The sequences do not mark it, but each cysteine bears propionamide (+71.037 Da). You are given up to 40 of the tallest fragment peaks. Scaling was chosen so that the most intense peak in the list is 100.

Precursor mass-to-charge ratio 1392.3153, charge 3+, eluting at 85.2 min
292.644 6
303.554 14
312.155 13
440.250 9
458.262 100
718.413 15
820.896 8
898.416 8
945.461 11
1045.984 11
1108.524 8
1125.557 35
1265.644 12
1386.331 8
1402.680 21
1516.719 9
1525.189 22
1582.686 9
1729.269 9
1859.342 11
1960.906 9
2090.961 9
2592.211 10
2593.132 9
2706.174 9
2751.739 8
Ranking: {"IPDPSTWTLNPDASYVYYCANETVHGVEFDFIPDVK isolated at M+1": 0.35, "IPDPSTWTLN[+0.9840]PDASYVYYCANETVHGVEFDFIPDVK": 0.25}
Marked peaks (first sequence): 458.26 y4; 718.41 y6; 1265.64 y11; 1402.68 y12; 2090.96 y18; 1045.98 y18 2+; 1525.19 y26 2+; 898.42 b8; 1125.56 b10; 440.25 y4-H2O; 1108.52 b10-NH3; 1386.33 precursor-NH3 3+; 312.16 int(PDV)

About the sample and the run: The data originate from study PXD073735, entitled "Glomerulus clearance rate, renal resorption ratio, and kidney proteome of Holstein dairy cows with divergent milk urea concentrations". Sample origin: Bos taurus. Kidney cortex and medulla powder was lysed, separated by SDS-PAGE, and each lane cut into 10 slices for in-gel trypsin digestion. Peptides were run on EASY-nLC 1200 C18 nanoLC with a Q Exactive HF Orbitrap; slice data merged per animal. Recorded for this sample: strain: German Holstein; material: kidney cortex and medulla; medium: total mixed ration, 15% crude protein. The peptides come from proteins digested with trypsin. Data were collected on Q Exactive HF.